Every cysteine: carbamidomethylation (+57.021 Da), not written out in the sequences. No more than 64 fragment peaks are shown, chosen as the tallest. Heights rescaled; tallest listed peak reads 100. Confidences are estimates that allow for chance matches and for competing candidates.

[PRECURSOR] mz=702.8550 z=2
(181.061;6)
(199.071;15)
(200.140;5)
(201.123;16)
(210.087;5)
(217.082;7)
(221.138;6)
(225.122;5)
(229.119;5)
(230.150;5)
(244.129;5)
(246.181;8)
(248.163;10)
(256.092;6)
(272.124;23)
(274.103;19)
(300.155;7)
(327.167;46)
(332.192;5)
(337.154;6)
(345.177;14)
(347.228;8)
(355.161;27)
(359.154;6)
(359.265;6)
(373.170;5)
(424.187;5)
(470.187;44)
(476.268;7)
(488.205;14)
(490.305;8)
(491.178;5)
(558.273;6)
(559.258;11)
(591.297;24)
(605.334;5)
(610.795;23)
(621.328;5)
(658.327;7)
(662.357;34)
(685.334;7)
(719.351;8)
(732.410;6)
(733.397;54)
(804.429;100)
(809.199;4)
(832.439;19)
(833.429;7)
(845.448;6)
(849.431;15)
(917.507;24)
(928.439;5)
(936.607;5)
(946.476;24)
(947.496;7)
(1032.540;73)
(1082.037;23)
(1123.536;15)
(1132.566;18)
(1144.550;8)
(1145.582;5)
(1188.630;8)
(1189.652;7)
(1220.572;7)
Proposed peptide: ESGVDIAAGN(+0.98)MLVK, 99%
Modifications: deamidation on N10
Elemental formula: C59H101N15O22S
Error: -0.8 ppm
Matched intensity: 56%
Cleavages seen: 11 of 13
Precursor neutral mass: 1403.695 Da
Residues whose order the peaks leave open: E1-S2, V13-K14
Labelled peaks:
b2-H2O: 199.07
DI-CO internal: 201.12
b2: 217.08
DI internal: 229.12
SGV internal: 244.13
y2: 246.18
b3-H2O: 256.09
GVD internal: 272.12
b3: 274.10
DIA internal: 300.16
a4: 345.18
b4-H2O: 355.16
SGVD internal: 359.15
y3: 359.27
b4: 373.17
b5-H2O: 470.19
y4: 490.31
y5: 605.33
y6: 662.36
y7: 733.40
y8: 804.43
y9: 917.51
y10: 1032.54
y12: 1188.63

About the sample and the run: Material from Homo sapiens was analysed. Conditions of this sample: run type: fraction series; material: cell lysate tryptic digest; method: 2D SCX-RP UHPLC-MS/MS, short gradients; fraction: SCX 5 mM salt step. The protein sample was treated with trypsin for digestion. Precursors were fragmented using HCD.